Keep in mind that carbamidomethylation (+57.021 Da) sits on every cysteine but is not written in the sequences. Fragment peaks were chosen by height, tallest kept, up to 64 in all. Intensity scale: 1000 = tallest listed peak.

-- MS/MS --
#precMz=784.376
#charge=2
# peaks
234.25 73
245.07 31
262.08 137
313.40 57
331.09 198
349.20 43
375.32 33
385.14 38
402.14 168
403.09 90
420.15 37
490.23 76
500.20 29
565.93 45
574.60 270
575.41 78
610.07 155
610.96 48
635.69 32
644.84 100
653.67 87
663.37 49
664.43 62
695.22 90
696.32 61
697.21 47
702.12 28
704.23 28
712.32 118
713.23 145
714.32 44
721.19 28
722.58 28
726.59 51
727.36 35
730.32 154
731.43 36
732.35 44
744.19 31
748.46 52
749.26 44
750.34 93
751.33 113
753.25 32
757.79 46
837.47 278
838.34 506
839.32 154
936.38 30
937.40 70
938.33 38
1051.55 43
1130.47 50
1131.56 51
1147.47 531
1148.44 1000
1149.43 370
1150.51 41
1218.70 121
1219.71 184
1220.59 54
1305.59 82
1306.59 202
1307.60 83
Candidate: NFSAPNVSSSSN(deam)SLR [0.95]
Mods: deamidation on N12
Share of listed intensity explained: 62%
Source protein: Serine/threonine-protein kinase PTK2/STK2 (PTK2, P47116)
Position in protein: 766-780
Precursor neutral mass: 1566.737 Da
Residues whose order the peaks leave open: N1-F2, S13-R15
Ion assignments: 245.07 b2-NH3+ | 262.08 b2+ | 331.09 b3-H2O+ | 349.20 b3+ | 375.32 y3+ | 402.14 b4-H2O+ | 420.15 b4+ | 490.23 y4+ | 500.20 b5-NH3+ | 644.84 y13-H2O++ | 653.67 y13++ | 664.43 y6+ | 712.32 b7-H2O+ | 713.23 b7-NH3+ | 714.32 b7-NH3+ 13C | 730.32 b7+ | 731.43 b7+ 13C | 751.33 y7+ | 838.34 y8+ | 839.32 y8+ 13C | 937.40 y9+ | 938.33 y9+ 13C | 1051.55 y10+ | 1130.47 y11-H2O+ | 1131.56 y11-NH3+ | 1148.44 y11+ | 1149.43 y11+ 13C | 1219.71 y12+ | 1220.59 y12+ 13C | 1306.59 y13+ | 1307.60 y13+ 13C

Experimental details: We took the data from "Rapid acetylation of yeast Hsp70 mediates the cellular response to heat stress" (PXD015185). Sampled organism(s): Saccharomyces cerevisiae. The digest was prepared with trypsin. Low-resolution MS/MS; allow 0.5 m/z on fragment masses.